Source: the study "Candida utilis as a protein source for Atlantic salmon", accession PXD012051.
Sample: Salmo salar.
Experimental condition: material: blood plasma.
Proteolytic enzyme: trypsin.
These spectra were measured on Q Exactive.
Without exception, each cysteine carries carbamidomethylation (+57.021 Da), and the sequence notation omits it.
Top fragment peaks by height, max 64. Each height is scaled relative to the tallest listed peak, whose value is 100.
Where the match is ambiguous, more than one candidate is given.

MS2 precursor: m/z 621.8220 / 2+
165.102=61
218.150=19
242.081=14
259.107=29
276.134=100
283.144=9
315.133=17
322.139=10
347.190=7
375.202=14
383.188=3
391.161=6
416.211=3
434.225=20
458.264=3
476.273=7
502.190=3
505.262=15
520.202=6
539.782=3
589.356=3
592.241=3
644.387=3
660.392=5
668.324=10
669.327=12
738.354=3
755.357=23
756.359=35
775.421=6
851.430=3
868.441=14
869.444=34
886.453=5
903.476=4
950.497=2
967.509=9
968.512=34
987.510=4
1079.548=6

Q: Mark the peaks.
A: 276.134 b2, 259.107 b2-NH3, 755.357 y7, 434.225 y4, 218.150 y2, 505.262 y5, 868.441 y8, 375.202 b3, 668.324 y6, 322.139 internal SYA, 967.509 y9, 347.190 y3, 416.211 y4-H2O

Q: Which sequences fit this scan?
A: FQVISYASQ[Deamidated]AK - 0.99

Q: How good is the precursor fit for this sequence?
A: The error is +0.2 ppm relative to the theoretical m/z of 621.8219.